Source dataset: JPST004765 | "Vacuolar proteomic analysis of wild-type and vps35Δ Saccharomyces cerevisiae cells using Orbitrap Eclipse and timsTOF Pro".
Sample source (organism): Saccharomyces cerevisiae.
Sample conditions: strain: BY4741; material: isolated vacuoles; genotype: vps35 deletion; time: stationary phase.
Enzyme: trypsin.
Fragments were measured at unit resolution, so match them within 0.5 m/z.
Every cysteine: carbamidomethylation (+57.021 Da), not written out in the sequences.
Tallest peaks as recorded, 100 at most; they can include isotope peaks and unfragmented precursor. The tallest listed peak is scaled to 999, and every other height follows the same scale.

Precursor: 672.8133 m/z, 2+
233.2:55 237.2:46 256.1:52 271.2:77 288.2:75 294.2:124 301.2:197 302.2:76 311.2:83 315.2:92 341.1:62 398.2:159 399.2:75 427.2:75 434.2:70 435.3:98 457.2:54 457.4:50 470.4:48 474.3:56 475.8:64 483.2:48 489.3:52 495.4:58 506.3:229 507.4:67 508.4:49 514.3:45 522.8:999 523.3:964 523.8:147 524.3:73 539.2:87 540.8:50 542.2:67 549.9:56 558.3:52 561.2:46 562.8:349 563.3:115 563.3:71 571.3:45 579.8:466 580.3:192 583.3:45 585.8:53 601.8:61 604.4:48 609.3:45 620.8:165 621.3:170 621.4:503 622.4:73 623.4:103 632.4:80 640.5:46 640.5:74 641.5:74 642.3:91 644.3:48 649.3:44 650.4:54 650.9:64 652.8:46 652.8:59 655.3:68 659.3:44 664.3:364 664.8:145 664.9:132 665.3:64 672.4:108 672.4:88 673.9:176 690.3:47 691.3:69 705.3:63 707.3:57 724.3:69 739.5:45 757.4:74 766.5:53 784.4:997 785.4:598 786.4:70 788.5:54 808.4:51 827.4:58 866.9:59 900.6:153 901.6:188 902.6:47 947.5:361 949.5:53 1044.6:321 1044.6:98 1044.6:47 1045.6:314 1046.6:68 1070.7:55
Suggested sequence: DANPYYDAFIR
ID confidence: almost certain
Modifications: none
Molecular formula: C62H85N15O19
Error: -1.9 ppm
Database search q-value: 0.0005
Species: Saccharomyces cerevisiae
Peak labels: 522.8 = y8 2+, 784.4 = y6, 785.4 = y6 isotope, 621.4 = y5, 579.8 = y9 2+, 947.5 = y7, 1044.6 = y8, 506.3 = y4, 301.2 = b3, 398.2 = b4, 435.3 = y3, 311.2 = y5 2+, 271.2 = y2-NH3, 288.2 = y2, 622.4 = y5 isotope, 724.3 = b6, 507.4 = y4 isotope, 707.3 = b6-NH3, 766.5 = y6-H2O, 489.3 = y4-NH3, 604.4 = y5-NH3, 561.2 = b5